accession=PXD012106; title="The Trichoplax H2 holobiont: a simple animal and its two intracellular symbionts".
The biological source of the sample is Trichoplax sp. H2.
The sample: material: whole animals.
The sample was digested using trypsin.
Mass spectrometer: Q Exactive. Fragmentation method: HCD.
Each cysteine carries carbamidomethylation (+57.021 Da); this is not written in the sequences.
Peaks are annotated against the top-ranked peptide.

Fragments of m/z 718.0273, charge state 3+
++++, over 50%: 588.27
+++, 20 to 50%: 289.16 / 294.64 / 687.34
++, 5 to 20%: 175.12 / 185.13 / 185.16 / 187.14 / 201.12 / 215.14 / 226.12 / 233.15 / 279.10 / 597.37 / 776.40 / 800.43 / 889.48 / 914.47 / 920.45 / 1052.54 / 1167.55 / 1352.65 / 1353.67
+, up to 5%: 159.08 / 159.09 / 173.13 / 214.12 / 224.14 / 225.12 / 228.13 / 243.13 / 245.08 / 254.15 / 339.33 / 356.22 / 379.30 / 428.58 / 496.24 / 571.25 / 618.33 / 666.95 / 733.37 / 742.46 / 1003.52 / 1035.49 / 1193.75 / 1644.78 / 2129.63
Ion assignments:
159.08 int SA
175.12 y1
185.13 int AL
228.13 int NI
279.10 int YD
289.16 y2
294.64 y5²⁺
571.25 y5-NH3
588.27 y5
618.33 b5
687.34 y6
733.37 b13²⁺
776.40 b7
800.43 y7
889.48 b8
914.47 y8
1052.54 b9
1167.55 b10
1352.65 b12
Peptide candidates:
1) KFNIDSALYDANIVPSDNR (confidence 0.99)
Theoretical neutral mass: 2151.0596 Da | Bonds covered: 11 of 18 | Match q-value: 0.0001 | Protein match: Uncharacterized protein (TRIADDRAFT_63589, B3RK89) | Protein positions: 158-176 | Measured neutral mass: 2151.060 Da | Order not shown by the fragments: K1-D5, S6-A7, P15-D17